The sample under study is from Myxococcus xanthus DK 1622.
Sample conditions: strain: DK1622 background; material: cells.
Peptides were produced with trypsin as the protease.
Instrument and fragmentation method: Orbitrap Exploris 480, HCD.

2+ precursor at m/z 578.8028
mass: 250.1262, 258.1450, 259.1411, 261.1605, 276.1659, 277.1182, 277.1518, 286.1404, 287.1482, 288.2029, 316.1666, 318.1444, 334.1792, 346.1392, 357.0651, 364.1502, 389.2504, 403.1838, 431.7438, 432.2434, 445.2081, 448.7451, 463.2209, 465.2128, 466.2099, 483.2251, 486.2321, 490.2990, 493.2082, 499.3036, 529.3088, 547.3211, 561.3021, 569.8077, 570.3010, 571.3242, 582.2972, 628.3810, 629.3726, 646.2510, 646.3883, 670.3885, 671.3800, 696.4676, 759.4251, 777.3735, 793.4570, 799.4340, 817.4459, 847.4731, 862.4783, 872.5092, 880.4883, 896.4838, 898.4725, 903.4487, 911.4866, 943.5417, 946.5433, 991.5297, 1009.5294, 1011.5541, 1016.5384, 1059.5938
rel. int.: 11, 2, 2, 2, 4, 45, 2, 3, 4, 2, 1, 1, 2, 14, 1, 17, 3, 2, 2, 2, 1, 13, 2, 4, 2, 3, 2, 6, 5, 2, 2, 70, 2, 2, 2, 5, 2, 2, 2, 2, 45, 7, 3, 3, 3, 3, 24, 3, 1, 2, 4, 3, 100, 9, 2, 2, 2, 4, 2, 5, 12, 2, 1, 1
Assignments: 258.1450 int. VGT, 259.1411 y2-17, 276.1659 y2, 277.1182 b2, 346.1392 b3-18, 364.1502 b3, 389.2504 y3, 431.7438 y8-18^2, 432.2434 y8-18^2 13C, 463.2209 int. ESFV, 490.2990 y4, 493.2082 b4-18, 529.3088 y5-18, 547.3211 y5, 628.3810 y6-18, 646.3883 y6, 793.4570 y7, 862.4783 y8-18, 880.4883 y8, 991.5297 y9-18, 1009.5294 y9
Sequence: FESFVGTLTR
Chance of being right: 99%
PTMs: none
Theoretical neutral mass: 1155.5924 Da
Mass error: -1.2 ppm
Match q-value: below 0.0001
Protein: Polyketide synthase type I (MXAN_3620, Q1D6B6)
Position in protein: 743-752
Taxon: Myxococcus xanthus
Probably co-isolated: DVALEQEILK (2+, m/z 579.33): 286.1404 b3, 759.4251 y6, 872.5092 y7, 943.5417 y8